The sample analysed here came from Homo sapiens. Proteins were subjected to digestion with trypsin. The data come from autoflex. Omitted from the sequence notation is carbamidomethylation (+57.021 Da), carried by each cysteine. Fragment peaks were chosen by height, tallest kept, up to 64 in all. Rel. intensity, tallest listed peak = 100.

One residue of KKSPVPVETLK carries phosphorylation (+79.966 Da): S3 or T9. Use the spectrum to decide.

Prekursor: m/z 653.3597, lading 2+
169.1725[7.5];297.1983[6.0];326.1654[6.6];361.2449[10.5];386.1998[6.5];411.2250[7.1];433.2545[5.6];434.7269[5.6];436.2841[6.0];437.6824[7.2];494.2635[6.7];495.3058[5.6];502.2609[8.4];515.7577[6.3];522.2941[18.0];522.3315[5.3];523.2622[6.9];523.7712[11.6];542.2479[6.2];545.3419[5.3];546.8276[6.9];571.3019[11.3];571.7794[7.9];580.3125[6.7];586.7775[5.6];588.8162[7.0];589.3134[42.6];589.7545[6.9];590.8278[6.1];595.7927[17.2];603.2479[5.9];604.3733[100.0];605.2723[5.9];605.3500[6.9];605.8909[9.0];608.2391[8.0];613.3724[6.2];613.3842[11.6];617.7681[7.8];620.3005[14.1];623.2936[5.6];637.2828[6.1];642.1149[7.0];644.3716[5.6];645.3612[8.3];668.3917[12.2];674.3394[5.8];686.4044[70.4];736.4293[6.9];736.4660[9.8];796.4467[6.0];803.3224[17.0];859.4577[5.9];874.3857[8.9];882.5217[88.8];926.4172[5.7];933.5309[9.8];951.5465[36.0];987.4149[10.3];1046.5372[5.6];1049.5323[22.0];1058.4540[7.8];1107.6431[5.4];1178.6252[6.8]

Modification at S3 explains y(3) at 361.2449, y(6) at 686.4044 and y(8) at 882.5217; modification at T9 does not. The peptide is KKS[Phospho]PVPVETLK, with the modification on S3.

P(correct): 99%
Marked peaks: 361.24 = y(3), 686.40 = y(6), 882.52 = y(8), 1049.53 = y(9), 589.31 = y(10)^2, 1046.54 = b(9), 523.77 = b(9)^2, 580.31 = b(10)^2, 668.39 = y(6)-18, 433.25 = y(8)-17^2, 951.55 = y(9)-98, 522.33 = b(5)-98, 571.30 = b(10)-18^2, 604.37 = precursor-98^2, 522.29 = PVPVE internal